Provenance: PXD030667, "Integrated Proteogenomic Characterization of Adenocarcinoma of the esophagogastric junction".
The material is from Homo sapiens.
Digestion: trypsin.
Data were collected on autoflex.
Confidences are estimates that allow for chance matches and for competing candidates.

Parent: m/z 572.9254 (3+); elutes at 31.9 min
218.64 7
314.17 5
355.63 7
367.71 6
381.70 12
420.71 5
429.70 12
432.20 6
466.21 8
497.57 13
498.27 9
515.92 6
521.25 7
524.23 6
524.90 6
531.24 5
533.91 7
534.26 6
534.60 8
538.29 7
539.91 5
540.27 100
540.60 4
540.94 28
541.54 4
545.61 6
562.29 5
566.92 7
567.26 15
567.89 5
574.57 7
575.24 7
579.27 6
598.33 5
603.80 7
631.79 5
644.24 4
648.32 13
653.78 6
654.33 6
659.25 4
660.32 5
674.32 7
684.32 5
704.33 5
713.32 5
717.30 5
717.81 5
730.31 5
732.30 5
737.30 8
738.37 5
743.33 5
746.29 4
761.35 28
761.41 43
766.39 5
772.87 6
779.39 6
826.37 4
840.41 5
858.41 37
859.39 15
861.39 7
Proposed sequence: DGHRIS(ph)LPSDFQHK
Confidence in the match: 99%
Lower-ranked matches: none
Monoisotopic mass: 1715.7781 Da
Precursor error: -13.8 ppm
Bond coverage: 8 of 13
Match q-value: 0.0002
Organism: Homo sapiens
Order taken from the database: D1-G2, I5-S6, D10-Q12, H13-K14
Peak assignments:
218.64 7 ?
314.17 5 ?
355.63 7 ?
367.71 6 ?
381.70 12 ?
420.71 5 y7-H2O++
429.70 12 y7++
432.20 6 ?
466.21 8 b4+
497.57 13 ?
498.27 9 ?
515.92 6 ?
521.25 7 ?
524.23 6 ?
524.90 6 ?
531.24 5 ?
533.91 7 ?
534.26 6 ?
534.60 8 ?
538.29 7 ?
539.91 5 ?
540.27 100 precursor-H3PO4+++
540.60 4 ?
540.94 28 ?
541.54 4 ?
545.61 6 ?
562.29 5 ?
566.92 7 precursor-H2O+++
567.26 15 precursor-NH3+++
567.89 5 ?
574.57 7 ?
575.24 7 internal PSDFQ
579.27 6 ?
598.33 5 ?
603.80 7 ?
631.79 5 ?
644.24 4 ?
648.32 13 b6-H3PO4+
653.78 6 ?
654.33 6 ?
659.25 4 ?
660.32 5 ?
674.32 7 y5+
684.32 5 ?
704.33 5 y11++
713.32 5 ?
717.30 5 b12++
717.81 5 b12++ M+1
730.31 5 ?
732.30 5 ?
737.30 8 ?
738.37 5 ?
743.33 5 y6-H2O+
746.29 4 b6+
761.35 28 y6+
761.41 43 b7-H3PO4+
766.39 5 ?
772.87 6 y12++
779.39 6 ?
826.37 4 ?
840.41 5 ?
858.41 37 y7+
859.39 15 ?
861.39 7 ?